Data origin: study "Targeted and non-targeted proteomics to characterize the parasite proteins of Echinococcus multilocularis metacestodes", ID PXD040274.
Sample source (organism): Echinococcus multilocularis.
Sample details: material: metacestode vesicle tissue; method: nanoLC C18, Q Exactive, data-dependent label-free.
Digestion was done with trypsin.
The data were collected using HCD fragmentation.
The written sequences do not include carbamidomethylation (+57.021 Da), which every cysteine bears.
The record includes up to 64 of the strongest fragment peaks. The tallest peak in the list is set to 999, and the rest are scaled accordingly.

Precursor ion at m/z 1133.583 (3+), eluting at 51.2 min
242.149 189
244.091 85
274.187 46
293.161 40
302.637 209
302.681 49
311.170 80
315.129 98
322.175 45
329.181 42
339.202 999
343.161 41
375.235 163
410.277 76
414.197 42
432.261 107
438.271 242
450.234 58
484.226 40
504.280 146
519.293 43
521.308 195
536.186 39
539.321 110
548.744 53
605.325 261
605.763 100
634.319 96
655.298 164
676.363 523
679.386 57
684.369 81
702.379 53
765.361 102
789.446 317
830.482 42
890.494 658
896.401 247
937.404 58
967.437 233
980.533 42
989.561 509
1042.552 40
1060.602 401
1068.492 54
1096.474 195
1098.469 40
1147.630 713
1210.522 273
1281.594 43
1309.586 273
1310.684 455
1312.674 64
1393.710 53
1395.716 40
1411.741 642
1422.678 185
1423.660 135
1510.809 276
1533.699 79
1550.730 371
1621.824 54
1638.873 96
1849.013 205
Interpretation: KGFVSDMMAENVLQPLQVTYSAVTLATETVR
Reliability: 0.99
Monoisotopic mass: 3397.7262 Da | Source protein: T-complex protein 1 subunit delta (EmuJ_000909400, A0A068YGI4) | Measured neutral mass: 3397.727 Da | Residues the ladder does not order: K1-V4, P15-L16, V30-R31
Matched peaks:
242.149 189 internal LQ
244.091 85 internal EN
274.187 46 y2+
293.161 40 ?
302.637 209 ?
302.681 49 ?
311.170 80 internal QVT-H2O
315.129 98 internal AEN
322.175 45 ?
329.181 42 internal QVT
339.202 999 internal LQP
343.161 41 internal ENV
375.235 163 y3+
410.277 76 ?
414.197 42 internal AENV
432.261 107 b4+
438.271 242 internal VLQP
450.234 58 ?
484.226 40 b9++
504.280 146 y4+
519.293 43 b5+
521.308 195 ?
536.186 39 ?
539.321 110 internal PLQVT
548.744 53 b10++
605.325 261 y5+
605.763 100 b11++
634.319 96 b6+
655.298 164 b12++
676.363 523 y6+
679.386 57 ?
684.369 81 ?
702.379 53 internal PLQVTY
765.361 102 b7+
789.446 317 y7+
830.482 42 ?
890.494 658 y8+
896.401 247 b8+
937.404 58 ?
967.437 233 b9+
980.533 42 y18-NH3++
989.561 509 y9+
1042.552 40 ?
1060.602 401 y10+
1068.492 54 ?
1096.474 195 b10+
1098.469 40 ?
1147.630 713 y11+
1210.522 273 b11+
1281.594 43 a12+
1309.586 273 b12+
1310.684 455 y12+
1312.674 64 ?
1393.710 53 ?
1395.716 40 ?
1411.741 642 y13+
1422.678 185 b13+
1423.660 135 ?
1510.809 276 y14+
1533.699 79 b14-NH3+
1550.730 371 b14+
1621.824 54 ?
1638.873 96 y15+
1849.013 205 y17+